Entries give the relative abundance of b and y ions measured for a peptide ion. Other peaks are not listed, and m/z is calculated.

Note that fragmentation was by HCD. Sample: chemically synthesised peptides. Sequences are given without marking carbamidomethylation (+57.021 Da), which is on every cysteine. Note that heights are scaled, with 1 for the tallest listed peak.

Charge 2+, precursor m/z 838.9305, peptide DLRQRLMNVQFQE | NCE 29
148.060: 0.04 = y1
627.840: 0.04 = b10^2
701.375: 0.04 = b11^2
765.404: 0.13 = b12^2
781.417: 1.00 = y12^2

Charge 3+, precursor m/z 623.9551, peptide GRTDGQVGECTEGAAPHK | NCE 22
147.113: 0.12 = y1
308.146: 0.16 = b6^2
355.185: 0.09 = y7^2
357.680: 0.12 = b7^2
381.224: 0.69 = y3
386.191: 0.25 = b8^2
405.709: 0.16 = y8^2
430.204: 0.09 = b4
450.712: 0.47 = b9^2
452.262: 0.31 = y4
485.724: 0.53 = y9^2
523.299: 0.12 = y5
530.727: 0.25 = b10^2
550.245: 0.12 = y10^2
578.756: 0.44 = y11^2
580.320: 0.94 = y6
581.251: 0.19 = b11^2
615.284: 1.00 = b6
628.290: 0.28 = y12^2
645.773: 0.28 = b12^2
674.283: 0.19 = b13^2
709.363: 0.66 = y7
709.802: 0.28 = b14^2
714.353: 0.72 = b7
720.830: 0.16 = y14^2
745.320: 0.44 = b15^2
771.374: 0.28 = b8
810.410: 0.69 = y8
862.376: 0.38 = b17^2
900.417: 0.50 = b9
970.441: 0.59 = y9
1060.448: 0.16 = b10
1099.484: 0.12 = y10
1156.505: 0.38 = y11

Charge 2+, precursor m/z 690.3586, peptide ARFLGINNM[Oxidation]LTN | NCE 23
133.061: 0.18 = y1
228.146: 0.08 = b2
234.108: 0.60 = y2
347.193: 0.12 = y3
375.214: 0.06 = b3
443.748: 0.10 = b8^2
488.298: 0.30 = b4
494.228: 0.05 = y4
517.266: 0.60 = b9^2
545.319: 0.06 = b5
573.808: 0.26 = b10^2
608.271: 0.07 = y5
624.332: 1.00 = b11^2
658.404: 0.48 = b6
722.314: 0.20 = y6
772.446: 0.15 = b7
835.398: 0.02 = y7
886.489: 0.11 = b8
892.419: 0.12 = y8
1005.503: 0.03 = y9
1033.525: 0.30 = b9
1146.609: 0.52 = b10
1152.572: 0.04 = y10
1247.656: 0.11 = b11

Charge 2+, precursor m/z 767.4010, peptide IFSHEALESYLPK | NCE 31
147.113: 0.10 = y1
244.166: 1.00 = y2
261.160: 0.06 = b2
348.192: 0.02 = b3
357.250: 0.08 = y3
485.251: 0.06 = b4
507.748: 0.02 = b9^2
520.313: 0.02 = y4
593.809: 0.19 = y10^2
607.345: 0.06 = y5
614.293: 0.12 = b5
637.325: 0.18 = y11^2
685.330: 0.14 = b6
710.859: 0.10 = y12^2
736.388: 0.04 = y6
798.414: 0.10 = b7
849.472: 0.05 = y7
920.509: 0.12 = y8
927.457: 0.11 = b8
1014.489: 0.09 = b9
1049.551: 0.13 = y9
1177.552: 0.10 = b10
1186.610: 0.03 = y10
1273.642: 0.06 = y11
1290.636: 0.09 = b11

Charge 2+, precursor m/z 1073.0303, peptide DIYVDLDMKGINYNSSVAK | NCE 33
147.113: 0.15 = y1
218.150: 0.35 = y2
229.118: 0.74 = b2
317.218: 0.12 = y3
392.182: 1.00 = b3
404.250: 0.12 = y4
491.250: 0.27 = b4
605.325: 0.18 = y6
606.277: 0.37 = b5
656.340: 0.07 = y12^2
713.853: 0.03 = y13^2
719.361: 0.11 = b6
768.389: 0.12 = y7
770.395: 0.10 = y14^2
827.909: 0.13 = y15^2
834.388: 0.11 = b7
877.443: 0.16 = y16^2
882.432: 0.34 = y8
958.975: 0.21 = y17^2
995.516: 0.10 = y9
1052.537: 0.70 = y10
1150.545: 0.11 = b10
1180.632: 0.26 = y11
1263.629: 0.13 = b11
1311.673: 0.24 = y12
1426.699: 0.22 = y13
1539.784: 0.03 = y14
1654.811: 0.11 = y15

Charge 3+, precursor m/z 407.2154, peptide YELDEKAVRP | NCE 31
116.071: 0.10 = y1
272.172: 0.19 = y2
285.690: 0.14 = y5^2
293.113: 0.26 = b2
350.211: 0.17 = y6^2
371.240: 0.29 = y3
406.197: 0.01 = b3
407.725: 0.31 = y7^2
442.277: 1.00 = y4
464.267: 0.30 = y8^2
521.224: 0.02 = b4
528.788: 0.23 = y9^2
570.372: 0.32 = y5
699.415: 0.20 = y6
814.442: 0.30 = y7
927.526: 0.01 = y8